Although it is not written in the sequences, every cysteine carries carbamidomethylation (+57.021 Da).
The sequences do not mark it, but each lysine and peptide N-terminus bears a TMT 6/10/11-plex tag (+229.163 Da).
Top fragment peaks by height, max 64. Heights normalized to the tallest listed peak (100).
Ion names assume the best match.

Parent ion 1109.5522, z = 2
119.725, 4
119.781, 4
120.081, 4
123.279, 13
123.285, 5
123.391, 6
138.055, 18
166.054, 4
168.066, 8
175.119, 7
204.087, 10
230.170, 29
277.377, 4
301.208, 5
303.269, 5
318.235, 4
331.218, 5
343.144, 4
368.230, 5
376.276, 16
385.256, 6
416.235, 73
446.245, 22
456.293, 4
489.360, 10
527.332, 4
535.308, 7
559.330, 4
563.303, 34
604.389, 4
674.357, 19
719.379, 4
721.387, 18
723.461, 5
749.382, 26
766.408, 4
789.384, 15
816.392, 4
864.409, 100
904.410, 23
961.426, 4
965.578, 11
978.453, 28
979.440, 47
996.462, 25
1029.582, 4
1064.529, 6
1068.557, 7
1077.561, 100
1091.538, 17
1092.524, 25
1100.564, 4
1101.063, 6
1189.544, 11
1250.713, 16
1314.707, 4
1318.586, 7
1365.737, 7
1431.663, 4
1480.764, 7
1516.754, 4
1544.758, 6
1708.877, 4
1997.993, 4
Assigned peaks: {"175.12": "y(1)+", "230.17": "intact tag", "331.22": "b(1)+", "368.23": "y(3)-NH3+", "385.26": "y(3)+", "446.25": "b(2)+", "456.29": "y(4)+", "527.33": "y(5)+", "559.33": "b(3)+", "674.36": "b(4)+", "789.38": "b(5)+", "904.41": "b(6)+", "961.43": "b(7)+", "965.58": "y(9)-CH4SO+", "1029.58": "y(9)+", "1077.56": "precursor-CH4SO++", "1100.56": "precursor-H2O++", "1101.06": "precursor-H2O++ isotope", "1189.54": "b(9)+", "1250.71": "y(12)-CH4SO+", "1314.71": "y(12)+", "1318.59": "b(10)+", "1365.74": "y(13)-CH4SO+", "1431.66": "b(11)+", "1480.76": "y(14)-CH4SO+", "1516.75": "a(12)+", "1544.76": "b(12)+", "1708.88": "y(16)-CH4SO+"}
Assignment: TDLDDDGLDEIIM[+15.9949]AAPLR, fairly confident, 90%
Formula: C91[13C]4H157N22[15N]O35S
Monoisotopic mass: 2217.1038 Da
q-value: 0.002
Protein match: Phosphatidylinositol-glycan-specific phospholipase D (Gpld1, O70362)
Species: Mus musculus
Termini: one end was not made by the enzyme

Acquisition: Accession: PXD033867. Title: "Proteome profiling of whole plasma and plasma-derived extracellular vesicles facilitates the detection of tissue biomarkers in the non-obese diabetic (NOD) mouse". Sampled organism(s): Mus musculus. Conditions of this sample: strain: NOD; fraction: HiRIEF fraction 01. Protease used: trypsin. Measured on Q Exactive HF (HCD).